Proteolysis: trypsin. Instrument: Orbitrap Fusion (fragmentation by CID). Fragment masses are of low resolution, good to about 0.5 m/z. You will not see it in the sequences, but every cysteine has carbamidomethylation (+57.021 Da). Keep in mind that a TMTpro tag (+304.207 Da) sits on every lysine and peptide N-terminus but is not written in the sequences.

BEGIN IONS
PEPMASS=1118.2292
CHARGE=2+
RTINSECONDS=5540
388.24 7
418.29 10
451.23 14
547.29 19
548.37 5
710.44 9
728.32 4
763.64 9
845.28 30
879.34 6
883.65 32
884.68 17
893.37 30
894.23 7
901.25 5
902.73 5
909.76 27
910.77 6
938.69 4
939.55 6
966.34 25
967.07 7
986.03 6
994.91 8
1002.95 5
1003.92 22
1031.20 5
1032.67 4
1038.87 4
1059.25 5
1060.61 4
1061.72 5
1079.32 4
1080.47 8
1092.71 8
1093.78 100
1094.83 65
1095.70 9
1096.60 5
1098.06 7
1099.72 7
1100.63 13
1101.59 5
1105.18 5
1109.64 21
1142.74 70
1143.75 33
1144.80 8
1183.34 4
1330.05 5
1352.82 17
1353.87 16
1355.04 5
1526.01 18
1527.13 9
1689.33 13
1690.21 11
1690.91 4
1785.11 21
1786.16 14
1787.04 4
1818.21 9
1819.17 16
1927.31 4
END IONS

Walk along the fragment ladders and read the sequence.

At charge 2+, a precursor m/z of 1118.2292 gives a neutral mass of 2234.444 Da.

y series | from C-terminus | start H2O + H+ (19.018):
y1 451.23: +432.21 = K(+304.21)
y2 883.65: +432.42 = K(+304.21)
y4 1093.78: +210.13 = perhaps L/I + P (order unknown)
y5 1526.01: +432.23 = K(+304.21)
y7 1818.21: +292.20 = perhaps E + Y (order unknown)
Beyond the last y ion, up to the whole peptide (MH+): 417.24 = L/I with the terminal +304.21

b-ion series, N-terminus onward, starting at 1.007 (a proton):
b1 418.29: +417.28 = L/I with the terminal +304.21
b2 547.29: +129.00 = E
b3 710.44: +163.15 = Y
b4 1142.74: +432.30 = K(+304.21)
b6 1352.82: +210.08 = perhaps L/I + P (order unknown)
b7 1785.11: +432.29 = K(+304.21)
Taking water and the last b ion from MH+ leaves 432.33 = K(+304.21)

So far the sequence reads LEYK<gap 210.08>KK, with masses in place of the unread parts. Each L may be isoleucine.

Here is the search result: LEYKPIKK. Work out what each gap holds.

- PI: calculated 210.137, observed 210.08
The whole peptide comes to 2234.451 Da, against 2234.444 measured.

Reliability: secure, 99%
What each peak is:
418.29  b1
451.23  y1
547.29  b2
548.37  b2 isotope
710.44  b3
763.64  y5^2
845.28  y6^2
883.65  y2
884.68  y2 isotope
893.37  b7^2
909.76  y7^2
1093.78  y4
1094.83  y4 isotope
1142.74  b4
1143.75  b4 isotope
1352.82  b6
1353.87  b6 isotope
1526.01  y5
1527.13  y5 isotope
1785.11  b7
1786.16  b7 isotope
1818.21  y7